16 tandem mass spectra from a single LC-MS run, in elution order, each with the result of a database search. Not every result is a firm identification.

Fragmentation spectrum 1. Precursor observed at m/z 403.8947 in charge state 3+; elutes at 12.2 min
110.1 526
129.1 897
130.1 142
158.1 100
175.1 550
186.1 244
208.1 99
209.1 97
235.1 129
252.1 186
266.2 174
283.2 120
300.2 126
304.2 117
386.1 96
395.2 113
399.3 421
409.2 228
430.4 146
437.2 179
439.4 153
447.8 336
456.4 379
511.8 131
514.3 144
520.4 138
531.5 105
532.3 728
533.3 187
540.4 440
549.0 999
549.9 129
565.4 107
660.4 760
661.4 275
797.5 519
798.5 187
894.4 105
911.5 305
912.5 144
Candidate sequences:
  IGKNHKEVER | 0.99
Calculated mass: 1208.6626 Da
Protein match: Tight junction protein 1 (Tjp1, P39447)
Location: 562-571
Peaks accounted for: 110.1 immonium H, 158.1 y1-NH3+, 175.1 y1+, 304.2 y2+, 395.2 b4-H2O+ or b7-H2O++, 399.3 y6++, 456.4 y7++, 514.3 y4-H2O+, 520.4 y8++, 532.3 y4+, 533.3 y4+ isotope, 549.0 y9++, 660.4 y5+, 661.4 y5+ isotope, 797.5 y6+, 798.5 y6+ isotope, 894.4 y7-NH3+, 911.5 y7+, 912.5 y7+ isotope

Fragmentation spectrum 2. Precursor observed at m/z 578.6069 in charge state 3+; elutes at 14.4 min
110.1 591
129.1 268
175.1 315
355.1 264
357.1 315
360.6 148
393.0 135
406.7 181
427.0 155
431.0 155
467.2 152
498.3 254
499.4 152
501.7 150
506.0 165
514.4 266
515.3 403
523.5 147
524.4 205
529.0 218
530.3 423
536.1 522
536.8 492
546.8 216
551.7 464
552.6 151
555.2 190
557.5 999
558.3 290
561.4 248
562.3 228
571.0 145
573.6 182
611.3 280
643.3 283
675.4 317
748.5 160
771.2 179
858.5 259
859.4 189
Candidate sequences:
  RM(ox)EELHSQEM(ox)QKR | 0.98
Calculated mass: 1732.7985 Da
Protein match: Splicing factor, proline- and glutamine-rich (Sfpq, Q8VIJ6)
Location: 540-552
Peaks accounted for: 110.1 immonium H, 129.1 a1+, 175.1 y1+, 406.7 b6++, 514.4 b8++, 530.3 y8++, 675.4 b5+

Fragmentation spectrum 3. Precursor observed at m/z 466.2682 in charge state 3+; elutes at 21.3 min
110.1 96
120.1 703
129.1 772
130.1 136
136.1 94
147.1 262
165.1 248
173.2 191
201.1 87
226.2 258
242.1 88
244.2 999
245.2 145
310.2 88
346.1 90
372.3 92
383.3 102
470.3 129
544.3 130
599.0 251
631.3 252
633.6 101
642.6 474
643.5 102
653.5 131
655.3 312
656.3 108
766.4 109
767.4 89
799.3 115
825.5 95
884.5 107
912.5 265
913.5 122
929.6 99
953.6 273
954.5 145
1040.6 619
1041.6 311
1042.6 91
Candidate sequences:
  LSGNTRDPALKPK | 0.99
Calculated mass: 1395.7834 Da
Protein match: RNA demethylase ALKBH5 (Alkbh5, Q3TSG4)
Location: 312-324
Peaks accounted for: 129.1 y1-H2O+, 147.1 y1+, 173.2 a2+, 201.1 b2+, 226.2 y2-H2O+, 244.2 y2+, 372.3 y3+, 599.0 y11++, 633.6 y12-H2O++, 642.6 y12++, 653.5 y6+, 912.5 b9+, 913.5 b9+ isotope

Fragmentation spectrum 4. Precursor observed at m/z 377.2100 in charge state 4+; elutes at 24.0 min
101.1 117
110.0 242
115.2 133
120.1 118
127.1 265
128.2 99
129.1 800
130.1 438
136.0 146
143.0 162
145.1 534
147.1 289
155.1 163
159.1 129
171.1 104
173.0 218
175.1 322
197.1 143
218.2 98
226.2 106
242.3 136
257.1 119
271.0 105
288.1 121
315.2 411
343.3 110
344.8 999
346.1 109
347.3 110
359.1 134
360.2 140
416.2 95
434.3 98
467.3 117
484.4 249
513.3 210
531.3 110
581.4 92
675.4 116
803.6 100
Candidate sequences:
  TATADDKKLQSSLK | 0.99
Calculated mass: 1504.8097 Da
Protein match: Transcription factor BTF3 homolog 4 (Btf3l4, Q9CQH7)
Location: 31-44
Peaks accounted for: 129.1 y1-H2O+, 145.1 a2+, 147.1 y1+, 155.1 b2-H2O+, 173.0 b2+, 343.3 b7-H2O++, 344.8 b4+, 347.3 y3+, 434.3 y4+, 581.4 y10++, 675.4 y6+, 803.6 y7+

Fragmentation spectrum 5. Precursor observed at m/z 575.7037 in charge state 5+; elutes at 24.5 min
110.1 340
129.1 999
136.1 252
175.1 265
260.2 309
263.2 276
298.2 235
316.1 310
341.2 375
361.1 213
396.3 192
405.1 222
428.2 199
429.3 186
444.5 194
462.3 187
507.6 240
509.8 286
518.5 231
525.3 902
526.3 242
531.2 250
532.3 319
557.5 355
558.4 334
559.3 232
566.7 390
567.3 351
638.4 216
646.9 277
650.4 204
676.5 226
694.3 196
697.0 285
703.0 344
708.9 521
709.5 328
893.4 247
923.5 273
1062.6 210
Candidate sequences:
  GKPRPDKTGKESAKPC(cam)EAEGILPSHGK | 0.90
Calculated mass: 2873.4818 Da
Protein match: NADH:ubiquinone oxidoreductase core subunit V3 (Ndufv3, Q3U422)
Location: 268-294
Peaks accounted for: 110.1 immonium H, 129.1 y1-H2O+, 263.2 y5++, 341.2 y3+, 405.1 y8++, 428.2 y4+, 525.3 y5+, 526.3 y5+ isotope, 532.3 y15+++, 638.4 y6+, 646.9 y18+++ or b18+++, 708.9 b20+++, 1062.6 b20++

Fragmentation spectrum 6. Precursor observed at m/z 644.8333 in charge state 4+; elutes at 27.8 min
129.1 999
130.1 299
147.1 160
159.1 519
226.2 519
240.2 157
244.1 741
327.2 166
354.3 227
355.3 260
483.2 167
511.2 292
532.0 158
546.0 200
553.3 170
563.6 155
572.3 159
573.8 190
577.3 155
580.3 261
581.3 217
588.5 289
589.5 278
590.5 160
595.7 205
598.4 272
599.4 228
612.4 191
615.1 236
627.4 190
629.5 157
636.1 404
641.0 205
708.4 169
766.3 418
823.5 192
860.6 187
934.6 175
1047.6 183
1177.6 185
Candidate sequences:
  WADQKQDSSPQKPQEPKPTGVPK | 0.90
Calculated mass: 2575.3031 Da
Peaks accounted for: 129.1 y1-H2O+, 147.1 y1+, 159.1 immonium W, 226.2 y2-H2O+, 240.2 b2-H2O+, 244.1 y2+, 483.2 b4-H2O+ or y5-H2O+, 511.2 y14+++, 572.3 b10++, 580.3 y6-H2O+ or y11-H2O++, 598.4 y6+, 627.4 b11-H2O++, 629.5 b5+, 636.1 b11++, 708.4 y7-H2O+ or y13-H2O++, 766.3 y14++, 823.5 y8+, 934.6 y9-H2O+, 1177.6 y11+

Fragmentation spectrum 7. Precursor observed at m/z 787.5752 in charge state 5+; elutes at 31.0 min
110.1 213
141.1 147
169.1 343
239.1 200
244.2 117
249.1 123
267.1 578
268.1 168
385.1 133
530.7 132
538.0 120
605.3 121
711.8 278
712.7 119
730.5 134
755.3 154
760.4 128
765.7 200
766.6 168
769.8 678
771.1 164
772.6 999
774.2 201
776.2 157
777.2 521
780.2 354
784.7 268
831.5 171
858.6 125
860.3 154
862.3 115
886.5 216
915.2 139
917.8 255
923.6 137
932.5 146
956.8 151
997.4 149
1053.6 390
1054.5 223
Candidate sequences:
  HEPLQPSAHHSAEPAEAGKAETSESSGSAPAVPEASASPK | 0.90
Calculated mass: 3932.8413 Da
Protein match: Methyl-CpG-binding protein 2 (Mecp2, Q9Z2D6)
Location: 43-82
Peaks accounted for: 110.1 immonium H, 239.1 a2+ or b4++, 244.2 y2+, 249.1 b2-H2O+, 267.1 b2+, 605.3 b5+, 831.5 b24+++, 860.3 b8+ or b16++, 997.4 b9+, 1053.6 y11+, 1054.5 y11+ isotope

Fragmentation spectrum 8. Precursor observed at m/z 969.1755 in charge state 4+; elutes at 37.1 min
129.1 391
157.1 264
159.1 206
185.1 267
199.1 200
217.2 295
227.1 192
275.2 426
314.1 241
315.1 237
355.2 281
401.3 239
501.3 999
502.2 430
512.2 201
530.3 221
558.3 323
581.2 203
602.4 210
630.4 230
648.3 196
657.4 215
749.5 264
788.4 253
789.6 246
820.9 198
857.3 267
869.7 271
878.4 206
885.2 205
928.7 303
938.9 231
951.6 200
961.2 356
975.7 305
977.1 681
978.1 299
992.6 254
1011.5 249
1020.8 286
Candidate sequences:
  ASSDLDQASVSPSEEDSESPSESEKTSDQDFTPEKK | 0.90
Calculated mass: 3872.6719 Da
Protein match: Hepatoma-derived growth factor-related protein 2 (Hdgfl2, Q3UMU9)
Location: 173-208
Peaks accounted for: 129.1 y1-H2O+, 159.1 b2+, 275.2 y2+, 501.3 y4+, 502.2 y4+ isotope, 602.4 y5+, 648.3 y11++, 749.5 y6+, 788.4 b8+, 857.3 b9-H2O+, 885.2 y15++, 928.7 y16++, 961.2 b19++, 977.1 y17++, 992.6 y8+, 1011.5 y18-H2O++, 1020.8 y18++

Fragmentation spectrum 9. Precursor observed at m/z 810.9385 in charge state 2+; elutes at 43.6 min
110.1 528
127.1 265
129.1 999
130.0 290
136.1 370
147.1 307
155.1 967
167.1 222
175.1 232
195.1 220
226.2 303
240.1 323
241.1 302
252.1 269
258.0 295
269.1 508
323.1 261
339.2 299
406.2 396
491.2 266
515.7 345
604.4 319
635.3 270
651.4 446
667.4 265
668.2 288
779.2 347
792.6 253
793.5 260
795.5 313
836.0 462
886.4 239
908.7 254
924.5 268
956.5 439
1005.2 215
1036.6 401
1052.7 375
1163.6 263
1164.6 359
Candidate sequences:
  KETVEDTTISTGLVK | 0.90
Calculated mass: 1619.8618 Da
Protein match: Biorientation of chromosomes in cell division protein 1-like 1 (Bod1l, E9Q6J5)
Location: 1967-1981
Peaks accounted for: 129.1 y1-H2O+, 147.1 y1+, 240.1 b2-H2O+, 258.0 b2+, 604.4 y6+, 886.4 b8-H2O+, 1163.6 y11+

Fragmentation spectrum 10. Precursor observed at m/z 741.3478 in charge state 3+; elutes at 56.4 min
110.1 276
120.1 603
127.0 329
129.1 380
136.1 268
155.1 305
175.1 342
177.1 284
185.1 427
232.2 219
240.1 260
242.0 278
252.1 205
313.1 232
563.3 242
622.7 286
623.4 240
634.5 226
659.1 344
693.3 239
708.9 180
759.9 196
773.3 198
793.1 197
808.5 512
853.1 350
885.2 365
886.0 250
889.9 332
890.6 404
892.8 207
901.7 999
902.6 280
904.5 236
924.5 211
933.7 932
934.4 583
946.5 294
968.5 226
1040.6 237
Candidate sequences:
  DSGPPPSTVSEAEFEEIM(ox)KR | 0.90
Calculated mass: 2221.0209 Da
Protein match: Cleavage and polyadenylation specificity factor subunit 7 (Cpsf7, Q8BTV2)
Location: 324-343
Peaks accounted for: 120.1 immonium F, 175.1 y1+, 185.1 b2-H2O+, 232.2 a3+, 242.0 b3-H2O+, 563.3 y4+, 622.7 y16+++, 793.1 y13++, 885.2 y15++, 924.5 y16-H2O++, 933.7 y16++, 968.5 y7+

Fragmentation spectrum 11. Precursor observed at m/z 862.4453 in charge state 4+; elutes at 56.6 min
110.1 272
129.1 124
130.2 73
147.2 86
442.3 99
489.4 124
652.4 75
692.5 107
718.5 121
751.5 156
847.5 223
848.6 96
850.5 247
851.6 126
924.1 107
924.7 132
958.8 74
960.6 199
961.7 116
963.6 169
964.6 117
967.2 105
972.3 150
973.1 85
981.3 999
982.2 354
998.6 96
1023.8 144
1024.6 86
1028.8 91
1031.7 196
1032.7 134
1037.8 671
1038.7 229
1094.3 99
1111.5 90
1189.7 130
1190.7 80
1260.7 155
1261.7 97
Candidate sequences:
  LQGHTDVVISTAC(cam)HPTENIIASAALENDKTIK | 0.99
Calculated mass: 3445.7511 Da
Protein match: WD repeat-containing protein 5 (Wdr5, P61965)
Location: 297-328
Peaks accounted for: 110.1 immonium H, 129.1 y1-H2O+, 147.2 y1+, 489.4 y4+, 652.4 b6+, 718.5 y6+, 751.5 b7+, 847.5 y7+, 848.6 y7+ isotope, 850.5 b8+, 851.6 b8+ isotope, 924.1 b17++, 960.6 y8+, 961.7 y8+ isotope, 963.6 b9+, 972.3 b18-H2O++, 981.3 b18++, 1028.8 b19-H2O++, 1031.7 y9+, 1032.7 y9+ isotope, 1037.8 b19++, 1094.3 b20++, 1189.7 y11+, 1190.7 y11+ isotope, 1260.7 y12+, 1261.7 y12+ isotope

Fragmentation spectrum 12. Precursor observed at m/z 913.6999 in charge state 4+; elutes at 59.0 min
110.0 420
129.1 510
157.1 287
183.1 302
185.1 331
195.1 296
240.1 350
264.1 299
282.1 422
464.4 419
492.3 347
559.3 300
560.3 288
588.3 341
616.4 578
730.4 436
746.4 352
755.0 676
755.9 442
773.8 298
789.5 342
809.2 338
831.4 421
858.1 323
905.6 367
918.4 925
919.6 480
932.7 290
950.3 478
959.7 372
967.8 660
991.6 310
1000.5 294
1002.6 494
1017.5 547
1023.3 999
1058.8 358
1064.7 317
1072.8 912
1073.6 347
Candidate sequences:
  EKSQDGGEFTSTGLALASHQVPPSPLVSTNGPGEEK | 0.90
Calculated mass: 3650.7700 Da
Protein match: Homer protein homolog 3 (Homer3, Q99JP6)
Location: 118-153
Peaks accounted for: 110.0 immonium H, 559.3 y5+, 588.3 b5+, 616.4 y6+, 730.4 y7+, 755.0 b15++ or y15++, 809.2 b24+++, 831.4 y8+ or b8+, 918.4 y9+, 919.6 y9+ isotope, 1000.5 y10-NH3+, 1017.5 y10+, 1023.3 b20++, 1072.8 y21++ or b21++

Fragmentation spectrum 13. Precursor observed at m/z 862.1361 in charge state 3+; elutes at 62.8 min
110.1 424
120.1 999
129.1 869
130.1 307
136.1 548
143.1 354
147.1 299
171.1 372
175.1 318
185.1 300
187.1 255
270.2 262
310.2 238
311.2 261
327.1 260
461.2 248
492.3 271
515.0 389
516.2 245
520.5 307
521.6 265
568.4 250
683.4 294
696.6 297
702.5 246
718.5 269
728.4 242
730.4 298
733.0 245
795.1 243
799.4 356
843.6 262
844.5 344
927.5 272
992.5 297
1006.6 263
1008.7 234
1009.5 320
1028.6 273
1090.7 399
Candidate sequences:
  AVVLHPLLYTFASGSPDNIKQWK | 0.90
Calculated mass: 2583.3849 Da
Protein match: Pleiotropic regulator 1 (Plrg1, Q922V4)
Location: 376-398
Peaks accounted for: 110.1 immonium H, 120.1 immonium F, 129.1 y1-H2O+, 136.1 immonium Y, 143.1 a2+, 147.1 y1+, 171.1 b2+, 270.2 b3+, 461.2 y3+, 492.3 a5+, 515.0 y8++, 520.5 b5+, 702.5 y5+, 730.4 b7+ or y13-H2O++, 843.6 b8+, 1006.6 b9+, 1028.6 y8+

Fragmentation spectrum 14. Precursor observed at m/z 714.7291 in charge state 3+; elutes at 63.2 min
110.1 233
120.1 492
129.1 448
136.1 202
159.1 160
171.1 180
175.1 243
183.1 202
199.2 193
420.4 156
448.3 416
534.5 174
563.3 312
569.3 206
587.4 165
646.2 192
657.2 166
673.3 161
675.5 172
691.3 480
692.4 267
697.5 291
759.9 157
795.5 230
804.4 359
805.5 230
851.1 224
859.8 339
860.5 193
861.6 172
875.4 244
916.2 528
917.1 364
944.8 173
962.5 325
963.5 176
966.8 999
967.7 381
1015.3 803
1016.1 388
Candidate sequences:
  IPTLQTRGLSLSALQDLC(cam)R | 0.99
Calculated mass: 2141.1627 Da
Protein match: Troponin I, slow skeletal muscle (Tnni1, Q9WUZ5)
Location: 49-67
Peaks accounted for: 175.1 y1+, 183.1 a2+, 448.3 y3+, 534.5 b10++, 563.3 y4+, 673.3 y5-H2O+, 691.3 y5+, 692.4 y5+ isotope, 795.5 y14++, 804.4 y6+, 805.5 y6+ isotope, 859.8 y15++, 875.4 y7+, 916.2 y16++, 962.5 y8+, 963.5 y8+ isotope, 966.8 y17++, 1015.3 y18++

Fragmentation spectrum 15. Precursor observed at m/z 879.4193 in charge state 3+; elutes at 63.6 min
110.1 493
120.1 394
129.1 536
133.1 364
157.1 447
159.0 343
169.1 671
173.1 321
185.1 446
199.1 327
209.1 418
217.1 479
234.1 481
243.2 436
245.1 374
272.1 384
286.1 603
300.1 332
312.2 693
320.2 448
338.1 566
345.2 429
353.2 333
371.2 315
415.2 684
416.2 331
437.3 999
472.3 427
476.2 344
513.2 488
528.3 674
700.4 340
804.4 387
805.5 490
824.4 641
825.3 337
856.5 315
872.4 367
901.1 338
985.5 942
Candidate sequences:
  HAEVPPGTC(cam)PVDPFEAQWAALESK | 0.90
Calculated mass: 2635.2377 Da
Protein match: Protein numb homolog (Numb, Q9QZS3)
Location: 605-628
Peaks accounted for: 110.1 immonium H, 120.1 immonium F, 129.1 y1-H2O+, 159.0 immonium W, 209.1 b2+, 234.1 y2+, 338.1 b3+, 437.3 b4+, 476.2 y4+, 804.4 y7+

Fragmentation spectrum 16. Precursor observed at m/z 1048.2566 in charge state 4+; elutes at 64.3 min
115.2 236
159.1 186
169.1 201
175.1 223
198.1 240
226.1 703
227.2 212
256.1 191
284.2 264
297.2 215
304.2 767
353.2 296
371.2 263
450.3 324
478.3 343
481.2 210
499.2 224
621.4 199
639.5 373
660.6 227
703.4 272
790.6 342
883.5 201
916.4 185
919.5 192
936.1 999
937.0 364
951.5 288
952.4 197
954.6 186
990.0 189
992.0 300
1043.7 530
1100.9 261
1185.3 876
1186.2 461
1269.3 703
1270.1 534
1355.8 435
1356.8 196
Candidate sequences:
  GVSSPVAGPAQPPPWPQPAPWSQPAFYDSSEQIASRDER | 0.60
  other | 0.40
Peaks accounted for: 159.1 immonium W, 175.1 y1+, 226.1 b3-H2O+, 304.2 y2+, 499.2 a6+, 639.5 y11++, 790.6 y20+++, 936.1 y16++, 951.5 b11+, 952.4 b11+ isotope, 1185.3 y20++, 1269.3 y22++

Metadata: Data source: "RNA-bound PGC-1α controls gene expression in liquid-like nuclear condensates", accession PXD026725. The sample is from Mus musculus. The study asks how the C-terminal domain of the transcriptional coactivator PGC-1α binds RNA and assembles protein complexes in muscle cells. Recombinant His-tagged PGC-1α CTD was used to pull down interacting proteins from C2C12 myotube nuclear extracts, with or without RNase treatment, against no-bait controls; TMT proteomics was also performed. C2C12 myotube nuclear extracts incubated with His-tagged PGC-1α CTD (or no bait), RNase A or RNasin pretreatment; His pull-down, TCA precipitation, trypsin digest, C18 cleanup; nanoLC-MS/MS DDA on Orbitrap Fusion Lumos; Progenesis export. The peptides result from digestion with trypsin. Low-resolution MS/MS; allow 0.5 m/z on fragment masses.